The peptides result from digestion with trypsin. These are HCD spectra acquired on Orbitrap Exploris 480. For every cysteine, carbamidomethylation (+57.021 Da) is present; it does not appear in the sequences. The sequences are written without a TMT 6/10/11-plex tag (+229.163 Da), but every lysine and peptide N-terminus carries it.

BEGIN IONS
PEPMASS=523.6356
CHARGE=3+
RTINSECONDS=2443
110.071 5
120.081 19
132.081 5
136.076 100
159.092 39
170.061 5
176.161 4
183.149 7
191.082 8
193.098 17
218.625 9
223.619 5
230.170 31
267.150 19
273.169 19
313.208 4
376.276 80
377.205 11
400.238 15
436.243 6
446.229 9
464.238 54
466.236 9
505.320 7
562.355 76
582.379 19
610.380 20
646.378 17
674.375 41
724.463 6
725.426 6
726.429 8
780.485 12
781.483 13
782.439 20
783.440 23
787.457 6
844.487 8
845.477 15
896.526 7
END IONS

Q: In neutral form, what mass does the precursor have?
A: 1567.885 Da; that is (m/z − 1.00728) times 3.

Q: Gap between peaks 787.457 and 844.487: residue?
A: A residue mass of 57.021, that of glycine (G), matches the observed gap of 57.030.

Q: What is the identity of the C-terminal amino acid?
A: Lysine, K.

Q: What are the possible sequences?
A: M(+15.99)SPILGYWK (confident)

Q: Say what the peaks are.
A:
Y immonium	136.08
W immonium	159.09
whole tag	230.17
y2-NH3++	273.17
y1+	376.28
b1+	377.21
b2-CH4SO+	400.24
a2+	436.24
b2-H2O+	446.23
b2+	464.24
y2+	562.36
b4-CH4SO+	610.38
a4+	646.38
b4+	674.38
b6-CH4SO+	780.49
y4+	782.44
b5+	787.46
b6+	844.49

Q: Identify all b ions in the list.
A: b1, b2, b4, b5 and b6.

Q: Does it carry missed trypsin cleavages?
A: No site was missed.

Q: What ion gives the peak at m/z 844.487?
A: Peak m/z 844.487 -> b6+: the first 6 residues (MSPILG), charge 1+.

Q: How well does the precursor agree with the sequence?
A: The calculated m/z comes out at 523.6352, for an error of +0.7 ppm.